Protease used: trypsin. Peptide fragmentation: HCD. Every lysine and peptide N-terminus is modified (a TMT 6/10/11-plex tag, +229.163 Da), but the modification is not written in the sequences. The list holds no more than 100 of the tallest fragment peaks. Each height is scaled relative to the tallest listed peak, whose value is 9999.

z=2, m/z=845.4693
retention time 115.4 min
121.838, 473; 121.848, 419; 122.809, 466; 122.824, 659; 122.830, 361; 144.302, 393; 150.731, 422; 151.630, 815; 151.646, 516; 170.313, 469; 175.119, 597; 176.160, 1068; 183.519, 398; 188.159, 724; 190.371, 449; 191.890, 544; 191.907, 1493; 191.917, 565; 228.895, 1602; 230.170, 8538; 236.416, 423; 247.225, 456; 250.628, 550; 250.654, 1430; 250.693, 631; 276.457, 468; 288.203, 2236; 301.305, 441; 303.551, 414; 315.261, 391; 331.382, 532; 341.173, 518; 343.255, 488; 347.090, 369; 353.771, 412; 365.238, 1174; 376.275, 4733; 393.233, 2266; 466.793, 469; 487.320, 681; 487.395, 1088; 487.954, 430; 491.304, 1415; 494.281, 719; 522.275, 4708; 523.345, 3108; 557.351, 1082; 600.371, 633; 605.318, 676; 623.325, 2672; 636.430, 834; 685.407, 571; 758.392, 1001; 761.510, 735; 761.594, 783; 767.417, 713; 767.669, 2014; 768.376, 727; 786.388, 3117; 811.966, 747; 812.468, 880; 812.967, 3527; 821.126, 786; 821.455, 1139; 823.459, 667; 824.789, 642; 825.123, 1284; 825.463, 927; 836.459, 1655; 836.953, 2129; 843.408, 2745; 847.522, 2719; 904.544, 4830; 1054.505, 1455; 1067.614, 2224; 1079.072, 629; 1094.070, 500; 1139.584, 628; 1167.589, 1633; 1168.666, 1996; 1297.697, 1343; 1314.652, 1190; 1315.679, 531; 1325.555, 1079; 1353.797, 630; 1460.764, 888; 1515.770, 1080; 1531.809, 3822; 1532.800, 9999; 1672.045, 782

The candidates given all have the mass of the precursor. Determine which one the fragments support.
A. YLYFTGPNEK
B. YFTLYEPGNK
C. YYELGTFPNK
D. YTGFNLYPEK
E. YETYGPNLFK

E, peptide YETYGPNLFK. How many b and y ions match? 4 for A, 4 for B, 4 for C, 5 for D and 16 for E.

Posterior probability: 99%
Fragment annotation:
376.275  y1
523.345  y2
636.430  y3
847.522  y5
904.544  y6
1067.614  y7
1168.666  y8
1297.697  y9
393.233  b1
522.275  b2
623.325  b3
786.388  b4
843.408  b5
1054.505  b7
1167.589  b8
1314.652  b9
605.318  b3-H2O
768.376  b4-H2O
365.238  a1
494.281  a2
758.392  a4
836.459  p-H2O++
836.953  p-NH3++
230.170  intact tag